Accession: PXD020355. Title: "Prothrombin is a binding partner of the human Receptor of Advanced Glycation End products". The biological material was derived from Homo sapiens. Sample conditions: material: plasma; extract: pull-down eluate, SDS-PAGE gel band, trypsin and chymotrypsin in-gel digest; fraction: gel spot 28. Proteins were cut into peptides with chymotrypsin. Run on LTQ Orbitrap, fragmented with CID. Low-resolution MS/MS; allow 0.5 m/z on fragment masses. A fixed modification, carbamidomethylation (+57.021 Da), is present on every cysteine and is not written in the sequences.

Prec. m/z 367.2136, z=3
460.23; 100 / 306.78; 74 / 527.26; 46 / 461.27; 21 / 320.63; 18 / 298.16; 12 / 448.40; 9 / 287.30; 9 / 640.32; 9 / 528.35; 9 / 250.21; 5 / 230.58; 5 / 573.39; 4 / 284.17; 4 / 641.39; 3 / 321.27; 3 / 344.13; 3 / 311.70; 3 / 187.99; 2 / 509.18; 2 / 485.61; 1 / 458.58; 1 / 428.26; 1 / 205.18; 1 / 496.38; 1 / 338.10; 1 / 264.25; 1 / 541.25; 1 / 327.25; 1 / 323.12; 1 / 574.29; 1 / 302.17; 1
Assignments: 230.58: y3^2+, 287.30: y4^2+, 311.70: b6-H2O^2+, 320.63: b6^2+, 344.13: y2-NH3, 428.26: b4, 448.40: b8^2+, 460.23: y3, 461.27: y3 isotope, 527.26: b5, 528.35: b5 isotope, 573.39: y4, 574.29: y4 isotope, 640.32: b6, 641.39: b6 isotope
Hits: {"SPKDVLVRW": 0.99}
Share of listed intensity explained: 68% | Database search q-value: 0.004 | Neutral mass: 1098.619 Da | Residues the ladder does not order: S1-D4, V7-R8